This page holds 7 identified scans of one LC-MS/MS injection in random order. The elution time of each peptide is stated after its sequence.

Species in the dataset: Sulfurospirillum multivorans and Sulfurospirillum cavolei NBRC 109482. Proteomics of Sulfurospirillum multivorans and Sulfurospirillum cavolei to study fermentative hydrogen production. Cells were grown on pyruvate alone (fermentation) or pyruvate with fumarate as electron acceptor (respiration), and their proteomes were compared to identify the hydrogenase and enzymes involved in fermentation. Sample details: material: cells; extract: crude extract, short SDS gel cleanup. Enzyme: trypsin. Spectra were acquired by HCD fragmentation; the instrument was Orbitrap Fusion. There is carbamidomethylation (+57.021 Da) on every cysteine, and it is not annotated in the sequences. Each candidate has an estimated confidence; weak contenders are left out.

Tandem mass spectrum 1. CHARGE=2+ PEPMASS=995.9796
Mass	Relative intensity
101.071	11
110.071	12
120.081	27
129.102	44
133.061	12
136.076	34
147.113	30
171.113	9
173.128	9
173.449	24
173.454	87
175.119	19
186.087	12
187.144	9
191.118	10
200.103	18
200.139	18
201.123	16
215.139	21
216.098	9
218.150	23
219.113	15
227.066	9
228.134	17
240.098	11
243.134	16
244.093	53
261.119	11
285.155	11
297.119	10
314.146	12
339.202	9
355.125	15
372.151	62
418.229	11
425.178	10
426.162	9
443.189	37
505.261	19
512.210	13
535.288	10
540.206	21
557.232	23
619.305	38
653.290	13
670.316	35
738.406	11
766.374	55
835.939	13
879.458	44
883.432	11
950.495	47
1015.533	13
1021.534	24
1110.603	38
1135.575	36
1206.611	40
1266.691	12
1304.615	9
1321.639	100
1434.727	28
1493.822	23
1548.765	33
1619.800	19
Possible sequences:
#1 DQQANIDANAALFNSAEAK 0.99
Explained peaks: 101.07 imm Q, 120.08 imm F, 129.10 y1-H2O+, 147.11 y1+, 186.09 internal AN, 200.10 internal QA, 200.14 y2-H2O+, 201.12 y2-NH3+, 216.10 a2+, 218.15 y2+, 227.07 b2-NH3+, 228.13 internal NI, 244.09 b2+, 314.15 internal QAN, 355.13 b3-NH3+, 372.15 b3+, 418.23 y4+, 425.18 b4-H2O+, 426.16 b4-NH3+, 443.19 b4+, 505.26 y5+, 540.21 b5-NH3+, 557.23 b5+, 619.31 y6+, 653.29 b6-NH3+, 670.32 b6+, 766.37 y7+, 879.46 y8+, 950.50 y9+, 1021.53 y10+, 1135.58 y11+, 1206.61 y12+, 1304.62 y13-NH3+, 1321.64 y13+, 1434.73 y14+, 1548.77 y15+, 1619.80 y16+
Retention time: 74.5 min

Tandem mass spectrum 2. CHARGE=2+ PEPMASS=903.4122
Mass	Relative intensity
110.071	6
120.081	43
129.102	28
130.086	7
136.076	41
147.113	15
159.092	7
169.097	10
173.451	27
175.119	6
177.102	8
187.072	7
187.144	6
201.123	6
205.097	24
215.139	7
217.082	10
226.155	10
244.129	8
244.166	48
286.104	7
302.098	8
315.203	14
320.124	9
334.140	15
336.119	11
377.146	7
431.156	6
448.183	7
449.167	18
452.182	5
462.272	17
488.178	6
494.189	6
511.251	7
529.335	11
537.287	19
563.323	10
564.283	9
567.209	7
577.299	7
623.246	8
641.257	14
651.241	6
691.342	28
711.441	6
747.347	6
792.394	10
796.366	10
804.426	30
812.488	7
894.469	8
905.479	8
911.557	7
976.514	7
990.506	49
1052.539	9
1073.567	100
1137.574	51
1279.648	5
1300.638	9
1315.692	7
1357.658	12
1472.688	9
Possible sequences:
#1 FGEDGYFWINDFAPK 0.99
Explained peaks: 120.08 imm F, 129.10 y1-H2O+, 130.09 y1-NH3+, 136.08 imm Y, 147.11 y1+, 159.09 imm W, 169.10 internal AP, 177.10 a2+, 187.07 internal GE, 205.10 b2+, 226.16 y2-H2O+, 244.17 y2+, 302.10 internal GED, 315.20 y3+, 334.14 b3+, 336.12 internal DGY, 377.15 internal NDF, 431.16 b4-H2O+, 448.18 internal NDFA, 449.17 b4+, 462.27 y4+, 488.18 b5-H2O+, 577.30 y5+, 651.24 b6-H2O+, 691.34 y6+, 804.43 y7+, 990.51 y8+, 1137.57 y9+, 1300.64 y10+, 1357.66 y11+, 1472.69 y12+
Looks chimeric with: SSYSAGAVTVDKLLAAVPAINDMATIK (3+, m/z 902.82): 563.32 y5+, 792.39 y7+, 905.48 y8+, 976.51 y9+, 1073.57 y10+, 1279.65 b13+
Retention time: 83.6 min

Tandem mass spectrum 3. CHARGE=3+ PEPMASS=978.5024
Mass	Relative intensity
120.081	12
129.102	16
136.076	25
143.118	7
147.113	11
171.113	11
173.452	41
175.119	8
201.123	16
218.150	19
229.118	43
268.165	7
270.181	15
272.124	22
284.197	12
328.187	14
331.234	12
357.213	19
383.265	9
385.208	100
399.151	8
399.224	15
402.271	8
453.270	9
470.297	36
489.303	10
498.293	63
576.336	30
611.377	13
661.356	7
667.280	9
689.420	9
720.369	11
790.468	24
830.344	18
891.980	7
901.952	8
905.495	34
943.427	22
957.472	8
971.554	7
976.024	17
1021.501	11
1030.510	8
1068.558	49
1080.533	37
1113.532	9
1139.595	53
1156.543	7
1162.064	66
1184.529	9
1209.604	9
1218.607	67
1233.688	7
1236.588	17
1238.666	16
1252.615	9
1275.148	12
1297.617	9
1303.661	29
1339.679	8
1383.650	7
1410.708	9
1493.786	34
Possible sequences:
#1 IDVGIIYTQQGHDPSAVAYDTISSAIAK 0.99
Explained peaks: 129.10 y1-H2O+, 136.08 imm Y, 143.12 internal GI-CO, 147.11 y1+, 171.11 internal GI, 201.12 a2+, 218.15 y2+, 229.12 b2+, 270.18 internal VGI, 272.12 internal DVG, 284.20 internal GII, 328.19 b3+, 331.23 y3+, 357.21 a4+, 383.27 internal VGII, 385.21 b4+, 402.27 y4+, 470.30 a5+, 489.30 y5+, 498.29 b5+, 576.34 y6+, 611.38 b6+, 689.42 y7+, 790.47 y8+, 901.95 y18++, 905.50 y9+, 957.47 y19-NH3++, 1021.50 y20-NH3++, 1068.56 y10+, 1080.53 y21++, 1139.60 y11+, 1162.06 y22++, 1209.60 y23-H2O++, 1218.61 y23++, 1238.67 y12+, 1275.15 y24++, 1303.66 y25++, 1410.71 y27++, 1493.79 y15+
Retention time: 75.8 min

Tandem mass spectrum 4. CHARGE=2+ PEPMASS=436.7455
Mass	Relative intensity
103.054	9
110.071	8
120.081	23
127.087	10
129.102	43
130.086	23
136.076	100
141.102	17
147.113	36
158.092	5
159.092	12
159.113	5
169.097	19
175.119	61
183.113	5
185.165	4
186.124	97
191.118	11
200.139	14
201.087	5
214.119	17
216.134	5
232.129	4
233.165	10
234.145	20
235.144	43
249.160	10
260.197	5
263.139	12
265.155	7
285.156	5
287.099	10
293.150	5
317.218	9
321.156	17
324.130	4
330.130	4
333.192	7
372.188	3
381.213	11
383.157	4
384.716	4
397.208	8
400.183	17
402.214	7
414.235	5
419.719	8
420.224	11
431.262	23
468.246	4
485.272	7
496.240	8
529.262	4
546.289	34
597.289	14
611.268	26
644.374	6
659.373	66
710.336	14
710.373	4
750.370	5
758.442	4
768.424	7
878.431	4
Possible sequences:
#1 NVIDNGIK 0.99
Explained peaks: 129.10 y1-H2O+, 130.09 y1-NH3+, 147.11 y1+, 186.12 a2+, 214.12 b2+, 216.13 y4++, 260.20 y2+, 285.16 internal NGI, 287.10 internal DNG, 317.22 y3+, 400.18 internal IDNG, 414.24 y4-NH3+, 431.26 y4+, 529.26 y5-NH3+, 546.29 y5+, 659.37 y6+, 758.44 y7+
Retention time: 25.3 min

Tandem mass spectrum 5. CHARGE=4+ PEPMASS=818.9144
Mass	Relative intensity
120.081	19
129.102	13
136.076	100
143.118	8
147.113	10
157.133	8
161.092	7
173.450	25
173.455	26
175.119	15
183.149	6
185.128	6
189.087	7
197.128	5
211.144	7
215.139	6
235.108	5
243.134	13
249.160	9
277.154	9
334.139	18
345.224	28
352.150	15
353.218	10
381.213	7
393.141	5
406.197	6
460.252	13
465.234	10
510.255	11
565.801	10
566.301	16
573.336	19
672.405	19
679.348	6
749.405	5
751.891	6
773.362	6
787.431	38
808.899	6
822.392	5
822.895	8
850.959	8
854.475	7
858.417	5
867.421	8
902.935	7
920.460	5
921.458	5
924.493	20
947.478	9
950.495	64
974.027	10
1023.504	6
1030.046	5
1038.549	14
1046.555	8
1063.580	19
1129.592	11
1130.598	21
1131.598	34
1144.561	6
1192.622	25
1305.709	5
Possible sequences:
#1 STYLVSNPHFVACSVAAYLELYDVIDGIR 0.99
Explained peaks: 120.08 imm F, 136.08 imm Y, 161.09 a2+, 175.12 y1+, 189.09 b2+, 215.14 internal LE-CO, 235.11 internal AY, 243.13 internal LE, 249.16 internal YL-CO, 277.15 internal YL, 334.14 b3-H2O+, 345.22 y3+, 352.15 b3+, 406.20 internal YLE, 460.25 y4+, 465.23 b4+, 573.34 y5+, 672.41 y6+, 773.36 b14-H2O++, 787.43 y7+, 822.90 b15-H2O++, 858.42 b16-H2O++, 867.42 b16++, 902.94 b17++, 950.50 y8+, 1046.56 y9-NH3+, 1063.58 y9+, 1192.62 y10+, 1305.71 y11+
Retention time: 103.2 min

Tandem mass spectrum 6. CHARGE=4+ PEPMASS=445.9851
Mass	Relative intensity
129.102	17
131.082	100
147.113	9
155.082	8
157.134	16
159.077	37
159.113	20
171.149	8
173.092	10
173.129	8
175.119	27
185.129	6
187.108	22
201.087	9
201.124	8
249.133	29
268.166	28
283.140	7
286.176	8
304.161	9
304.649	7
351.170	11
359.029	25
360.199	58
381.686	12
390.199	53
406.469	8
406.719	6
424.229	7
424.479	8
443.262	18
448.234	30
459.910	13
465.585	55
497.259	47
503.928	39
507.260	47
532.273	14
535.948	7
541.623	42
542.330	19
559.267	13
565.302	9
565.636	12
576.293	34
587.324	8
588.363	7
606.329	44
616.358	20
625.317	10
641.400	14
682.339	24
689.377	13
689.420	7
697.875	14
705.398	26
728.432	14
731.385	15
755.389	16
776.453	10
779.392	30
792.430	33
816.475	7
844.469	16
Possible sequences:
#1 SALDKRPYAPGQHGQR 0.99
Explained peaks: 131.08 a2+, 155.08 internal PG, 157.13 internal AL-CO, 159.08 b2+, 175.12 y1+, 185.13 internal AL, 249.13 y4++, 283.14 internal PGQ, 304.65 y5-NH3++, 360.20 y3+, 381.69 y7-NH3++, 390.20 y7++, 406.47 y14++++, 406.72 y14++++ 13C, 424.23 y15++++, 424.48 y15++++ 13C, 465.59 y12+++, 497.26 y4+, 503.93 y13+++, 541.62 y14+++, 565.30 y15+++, 565.64 y15+++ 13C, 625.32 y5+, 682.34 y6+, 697.88 y12++, 755.39 y13++, 779.39 y7+
Retention time: 24.7 min

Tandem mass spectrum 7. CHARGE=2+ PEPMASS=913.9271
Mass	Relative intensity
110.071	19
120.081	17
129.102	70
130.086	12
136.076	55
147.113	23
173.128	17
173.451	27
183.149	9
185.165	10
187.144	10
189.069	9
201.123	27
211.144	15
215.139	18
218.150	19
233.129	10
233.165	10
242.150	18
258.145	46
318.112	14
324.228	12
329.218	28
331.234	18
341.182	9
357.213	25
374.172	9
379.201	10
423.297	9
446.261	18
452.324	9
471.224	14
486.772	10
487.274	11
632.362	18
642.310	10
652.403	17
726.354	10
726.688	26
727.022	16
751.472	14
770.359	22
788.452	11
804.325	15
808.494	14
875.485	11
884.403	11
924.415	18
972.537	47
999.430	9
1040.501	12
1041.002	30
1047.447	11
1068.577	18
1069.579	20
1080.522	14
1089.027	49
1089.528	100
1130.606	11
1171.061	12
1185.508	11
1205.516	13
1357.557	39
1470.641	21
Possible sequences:
#1 SLGVIGDWDNPYMTMK 0.99
Explained peaks: 129.10 y1-H2O+, 130.09 y1-NH3+, 136.08 imm Y, 147.11 y1+, 173.13 a2+, 201.12 b2+, 258.15 b3+, 329.22 a4+, 357.21 b4+, 379.20 y3+, 770.36 y6+, 884.40 y7+, 999.43 y8+, 1185.51 y9+, 1357.56 y11+, 1470.64 y12+
Retention time: 73.9 min